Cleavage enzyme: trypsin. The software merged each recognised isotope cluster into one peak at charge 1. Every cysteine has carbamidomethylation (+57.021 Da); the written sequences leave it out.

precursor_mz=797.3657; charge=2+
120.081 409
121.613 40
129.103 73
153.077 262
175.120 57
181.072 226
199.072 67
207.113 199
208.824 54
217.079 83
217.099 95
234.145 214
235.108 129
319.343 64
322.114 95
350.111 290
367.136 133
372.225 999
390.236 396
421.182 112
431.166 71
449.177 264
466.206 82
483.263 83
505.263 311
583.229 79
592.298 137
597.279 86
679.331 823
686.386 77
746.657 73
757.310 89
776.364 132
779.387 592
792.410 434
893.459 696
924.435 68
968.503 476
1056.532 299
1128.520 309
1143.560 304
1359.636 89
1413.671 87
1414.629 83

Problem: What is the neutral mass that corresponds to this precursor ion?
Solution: Taking the proton mass 1.00728 off the m/z and then multiplying by 2 gives 1592.717 Da.

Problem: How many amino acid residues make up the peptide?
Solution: 15 residues.

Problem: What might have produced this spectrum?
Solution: FSSESYTISSN[+0.9840]GVSK (confident)

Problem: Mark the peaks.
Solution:
120.08  imm(F)
129.10  y1-H2O
207.11  a2
217.10  b2-H2O
234.15  y2
235.11  b2
372.23  y4-H2O
390.24  y4
505.26  y5
592.30  y6
679.33  y7
792.41  y8
893.46  y9
1056.53  y10
1143.56  y11
1359.64  y13

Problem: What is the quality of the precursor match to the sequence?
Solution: Error -2.4 ppm vs. calculated m/z 797.3676.

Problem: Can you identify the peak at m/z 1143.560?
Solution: The peak at m/z 1143.560 belongs to y11, i.e. the last 11 residues (SYTISSNGVSK), charge 1+.